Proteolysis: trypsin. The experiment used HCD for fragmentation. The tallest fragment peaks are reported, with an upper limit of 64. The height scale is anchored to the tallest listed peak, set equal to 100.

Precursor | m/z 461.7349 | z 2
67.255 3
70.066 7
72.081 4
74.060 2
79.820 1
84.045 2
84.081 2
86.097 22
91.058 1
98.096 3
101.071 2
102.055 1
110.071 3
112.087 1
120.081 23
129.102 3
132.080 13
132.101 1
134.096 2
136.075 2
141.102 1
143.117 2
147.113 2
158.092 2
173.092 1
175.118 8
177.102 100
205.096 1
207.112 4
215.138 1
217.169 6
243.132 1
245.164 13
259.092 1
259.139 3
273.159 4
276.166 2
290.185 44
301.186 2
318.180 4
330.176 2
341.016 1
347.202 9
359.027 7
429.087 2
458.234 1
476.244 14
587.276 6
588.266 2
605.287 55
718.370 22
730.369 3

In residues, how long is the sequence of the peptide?
It contains 7 residues.

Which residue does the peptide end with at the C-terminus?
Arginine, symbol R.

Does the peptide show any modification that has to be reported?
Reportable modification: yes; carbamidomethylation on the N-terminus.

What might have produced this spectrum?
{"[Carbamidomethyl]-FLEEATR": "fairly confident, 85%"}

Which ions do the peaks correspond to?
immonium T = 74.060, immonium E-H2O = 84.045, immonium L/I = 86.097, immonium E = 102.055, immonium R-NH3 = 112.087, immonium F = 120.081, y1-NH3 = 158.092, int. AT = 173.092, y1 = 175.118, a1 = 177.102, b1 = 205.096, int. LE-CO = 215.138, int. LE = 243.132, int. EE = 259.092, y2-NH3 = 259.139, y2 = 276.166, a2 = 290.185, b2 = 318.180, y3-NH3 = 330.176, y3 = 347.202, y4-H2O = 458.234, y4 = 476.244, y5-H2O = 587.276, y5-NH3 = 588.266, y5 = 605.287, y6 = 718.370

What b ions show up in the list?
b1 and b2.

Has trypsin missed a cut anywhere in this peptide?
None.

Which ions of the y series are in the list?
y1, y2, y3, y4, y5 and y6.